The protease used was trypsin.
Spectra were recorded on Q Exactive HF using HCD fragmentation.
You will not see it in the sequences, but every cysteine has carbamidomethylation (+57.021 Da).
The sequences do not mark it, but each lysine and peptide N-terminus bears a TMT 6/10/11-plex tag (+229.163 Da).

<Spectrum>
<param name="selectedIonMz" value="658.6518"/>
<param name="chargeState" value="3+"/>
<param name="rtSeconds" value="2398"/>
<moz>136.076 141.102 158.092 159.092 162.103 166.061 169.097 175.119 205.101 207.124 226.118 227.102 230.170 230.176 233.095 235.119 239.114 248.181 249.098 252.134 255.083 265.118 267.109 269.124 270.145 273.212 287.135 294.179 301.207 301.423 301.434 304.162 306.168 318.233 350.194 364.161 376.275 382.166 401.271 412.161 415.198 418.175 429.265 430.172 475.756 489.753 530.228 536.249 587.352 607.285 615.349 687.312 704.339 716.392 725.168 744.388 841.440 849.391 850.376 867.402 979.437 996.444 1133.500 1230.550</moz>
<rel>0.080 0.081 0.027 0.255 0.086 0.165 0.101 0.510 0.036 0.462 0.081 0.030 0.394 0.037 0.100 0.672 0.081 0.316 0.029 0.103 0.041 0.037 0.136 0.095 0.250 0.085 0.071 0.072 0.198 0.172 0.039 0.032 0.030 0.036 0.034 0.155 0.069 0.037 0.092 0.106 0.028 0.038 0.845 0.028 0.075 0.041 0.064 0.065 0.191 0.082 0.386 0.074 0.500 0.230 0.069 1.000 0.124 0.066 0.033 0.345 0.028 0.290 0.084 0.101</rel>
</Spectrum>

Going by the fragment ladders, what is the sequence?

The precursor has m/z 658.6518 and charge 3+, which gives a neutral mass of 1972.934 Da.

y series, read from the C-terminus, starting from water plus a proton (19.018):
y1 175.119: +156.101 = R
y2 304.162: +129.043 = E
y4 536.249: +232.087 = tentatively M + T, order unknown
y5 607.285: +71.036 = A
y6 704.339: +97.054 = P
y7 867.402: +163.063 = Y
y8 996.444: +129.042 = E
y9 1133.500: +137.056 = H
y10 1230.550: +97.050 = P
Difference between MH+ and the last y ion: 743.39 = a stretch of undetermined residues

b-ion ladder, read starting at the N-terminus, from a single proton (1.007):
b1 301.207: +300.200 = A with the terminal +229.16
b2 429.265: +128.058 = Q
b3 615.349: +186.084 = W
b4 744.388: +129.039 = E
b5 841.440: +97.052 = P

These singly charged ions give only part of the sequence: AQWEPHEYPA(232.087 Da)ER.

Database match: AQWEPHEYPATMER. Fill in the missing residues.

Gap 232.087 -> TM (232.088)
Calculated mass 1972.930 Da; observed 1972.934 Da.

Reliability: 99%
Annotation:
mz,ion
136.076,Y immonium
141.102,internal PA-CO
158.092,y(1)-NH3+
159.092,W immonium
169.097,internal PA
175.119,y(1)+
205.101,internal TM-CO
207.124,internal PH-CO
227.102,internal EP
230.170,cleaved tag
233.095,internal TM
235.119,internal PH
239.114,internal HE-CO
249.098,internal HE-H2O
252.134,internal PAT-H2O
267.109,internal HE
270.145,internal PAT
273.212,a(1)+
287.135,y(2)-NH3+
301.207,b(1)+
304.162,y(2)+
364.161,internal EPH
401.271,a(2)+
412.161,internal HEY-H2O
418.175,y(3)-NH3+
429.265,b(2)+
430.172,internal HEY
489.753,b(6)++
530.228,internal PATME
536.249,y(4)+
587.352,a(3)+
607.285,y(5)+
615.349,b(3)+
687.312,y(6)-NH3+
704.339,y(6)+
716.392,a(4)+
744.388,b(4)+
841.440,b(5)+
849.391,y(7)-H2O+
850.376,y(7)-NH3+
867.402,y(7)+
996.444,y(8)+
1133.500,y(9)+
1230.550,y(10)+